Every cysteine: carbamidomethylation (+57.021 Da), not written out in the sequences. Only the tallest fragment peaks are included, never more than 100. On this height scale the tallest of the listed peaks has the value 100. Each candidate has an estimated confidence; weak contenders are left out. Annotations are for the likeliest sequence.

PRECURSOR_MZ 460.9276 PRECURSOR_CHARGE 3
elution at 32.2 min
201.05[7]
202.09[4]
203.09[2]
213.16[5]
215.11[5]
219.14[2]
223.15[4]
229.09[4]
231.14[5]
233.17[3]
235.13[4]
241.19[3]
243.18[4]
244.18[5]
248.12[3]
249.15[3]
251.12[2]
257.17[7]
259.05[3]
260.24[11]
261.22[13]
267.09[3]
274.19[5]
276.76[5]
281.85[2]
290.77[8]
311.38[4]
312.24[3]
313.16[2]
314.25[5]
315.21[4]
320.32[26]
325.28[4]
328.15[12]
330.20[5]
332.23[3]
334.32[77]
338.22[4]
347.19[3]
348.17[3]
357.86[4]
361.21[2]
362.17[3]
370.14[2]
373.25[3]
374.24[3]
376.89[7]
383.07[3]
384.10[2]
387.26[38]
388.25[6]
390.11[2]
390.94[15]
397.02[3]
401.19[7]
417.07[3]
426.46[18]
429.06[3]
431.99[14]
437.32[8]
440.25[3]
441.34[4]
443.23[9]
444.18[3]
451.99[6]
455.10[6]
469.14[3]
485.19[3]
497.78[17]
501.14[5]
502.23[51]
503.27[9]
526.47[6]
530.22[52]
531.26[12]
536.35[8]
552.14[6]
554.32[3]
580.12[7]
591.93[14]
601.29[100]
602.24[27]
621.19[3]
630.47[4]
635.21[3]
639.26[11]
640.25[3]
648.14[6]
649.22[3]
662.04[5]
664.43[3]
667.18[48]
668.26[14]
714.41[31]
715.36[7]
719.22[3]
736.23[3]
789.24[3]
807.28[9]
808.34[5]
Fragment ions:
y2	274.19
y3	387.26
y4	502.23
y5	601.29
y6	714.41
y7^2	426.46
y10^2	591.93
b2	330.20
b3	401.19
b4	530.22
b5	667.18
b5^2	334.32
b6^2	390.94
b8^2	497.78
y3 isotope	388.25
y4 isotope	503.27
b4 isotope	531.26
y5 isotope	602.24
b5 isotope	668.26
y6 isotope	715.36
ID: K[Butyryl]MAEHIVDLVR (90%)
Error: +1.1 ppm | Intensity explained: 59% | Bonds covered: 9 of 10 | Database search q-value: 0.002 | Source protein: Aerobic glycerol-3-phosphate dehydrogenase (glpD, P18158) | Residues: 382-392 | Precursor neutral mass: 1379.761 Da

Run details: Material from Bacillus subtilis subsp. subtilis NCIB 3610 = ATCC 6051 = DSM 10 was analysed. Experimental condition: strain: NCIB 3610; material: pellicle biofilm cells; time: 28 h. Proteins were proteolysed with trypsin. The experiment used HCD for fragmentation. Fragment m/z values are accurate only to about 0.5.